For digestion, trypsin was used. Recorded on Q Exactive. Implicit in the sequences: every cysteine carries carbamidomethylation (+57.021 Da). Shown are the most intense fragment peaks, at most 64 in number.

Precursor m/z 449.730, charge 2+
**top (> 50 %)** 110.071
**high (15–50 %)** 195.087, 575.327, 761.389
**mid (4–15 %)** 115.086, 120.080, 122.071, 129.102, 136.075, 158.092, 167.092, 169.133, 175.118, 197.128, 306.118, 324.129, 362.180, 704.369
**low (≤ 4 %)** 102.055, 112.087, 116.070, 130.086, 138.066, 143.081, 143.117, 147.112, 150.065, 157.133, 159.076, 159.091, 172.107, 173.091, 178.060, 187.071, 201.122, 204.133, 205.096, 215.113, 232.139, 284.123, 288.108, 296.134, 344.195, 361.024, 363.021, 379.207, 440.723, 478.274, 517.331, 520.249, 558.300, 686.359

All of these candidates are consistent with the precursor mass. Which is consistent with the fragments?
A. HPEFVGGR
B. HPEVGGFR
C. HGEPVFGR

Candidate C, HGEPVFGR.

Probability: 0.99
What each peak is:
102.055	Imm-E
110.071	Imm-H
112.087	Imm-R-NH3
120.080	Imm-F
158.092	y1-NH3
159.076	int GE-CO
167.092	a2
169.133	int PV-CO
175.118	y1
187.071	int GE
195.087	b2
197.128	int PV
205.096	int FG
215.113	y2-NH3
232.139	y2
284.123	int GEP
296.134	a3
306.118	b3-H2O
324.129	b3
344.195	int PVF
362.180	y3-NH3
379.207	y3
440.723	precursor-H2O²⁺
478.274	y4
520.249	b5
558.300	y5-NH3
575.327	y5
686.359	y6-H2O
704.369	y6
761.389	y7